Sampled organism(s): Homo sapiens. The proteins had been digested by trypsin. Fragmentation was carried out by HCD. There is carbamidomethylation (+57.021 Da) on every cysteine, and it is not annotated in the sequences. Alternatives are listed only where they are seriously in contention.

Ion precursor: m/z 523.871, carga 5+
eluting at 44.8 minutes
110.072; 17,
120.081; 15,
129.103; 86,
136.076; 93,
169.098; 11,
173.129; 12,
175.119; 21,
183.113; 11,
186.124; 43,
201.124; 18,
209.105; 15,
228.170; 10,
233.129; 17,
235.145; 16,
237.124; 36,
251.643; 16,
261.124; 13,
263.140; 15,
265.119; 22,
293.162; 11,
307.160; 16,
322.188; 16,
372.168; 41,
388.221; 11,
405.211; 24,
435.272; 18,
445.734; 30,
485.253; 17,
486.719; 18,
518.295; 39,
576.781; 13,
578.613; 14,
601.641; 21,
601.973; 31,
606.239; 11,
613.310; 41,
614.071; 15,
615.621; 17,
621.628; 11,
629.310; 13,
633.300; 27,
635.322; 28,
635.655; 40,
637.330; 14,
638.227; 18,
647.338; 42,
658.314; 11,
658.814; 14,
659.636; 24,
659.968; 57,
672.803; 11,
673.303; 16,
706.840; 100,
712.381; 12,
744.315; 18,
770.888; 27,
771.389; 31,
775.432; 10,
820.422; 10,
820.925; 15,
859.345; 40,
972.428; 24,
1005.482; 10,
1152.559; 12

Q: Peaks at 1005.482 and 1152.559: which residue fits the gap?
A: Between the peaks lies a gap of 147.077, matching phenylalanine (F), for which the residue mass is 147.068.

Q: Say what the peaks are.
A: 175.119 is y1, 405.211 is y3, 518.295 is y4, 647.338 is y5, 775.432 is y6, 388.221 is y6^2, 445.734 is y7^2, 1005.482 is y8, 1152.559 is y9, 576.781 is y9^2, 658.314 is y10^2, 706.840 is y11^2, 770.888 is y12^2, 820.422 is y13^2, 601.641 is y14^3, 635.322 is y15^3, 372.168 is b3, 485.253 is b4, 613.310 is b5, 307.160 is b5^2, 712.381 is b6, 771.389 is b19^3, 173.129 is int VT-CO, 183.113 is int VT-H2O, 201.124 is int VT, 209.105 is int AH, 228.170 is int VK, 233.129 is int PY-CO, 235.145 is int YV-CO, 237.124 is int TY-CO, 261.124 is int PY, 263.140 is int YV, 265.119 is int TY, 322.188 is int AHI, 110.072 is imm. H, 120.081 is imm. F, 136.076 is imm. Y, 601.973 is y14^3+i, 635.655 is y15^3+i, 658.814 is y10^2+i, 820.925 is y13^2+i

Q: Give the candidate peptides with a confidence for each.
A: {"YAHIQVTYVKPYFDDKELTER": "confident, 99%"}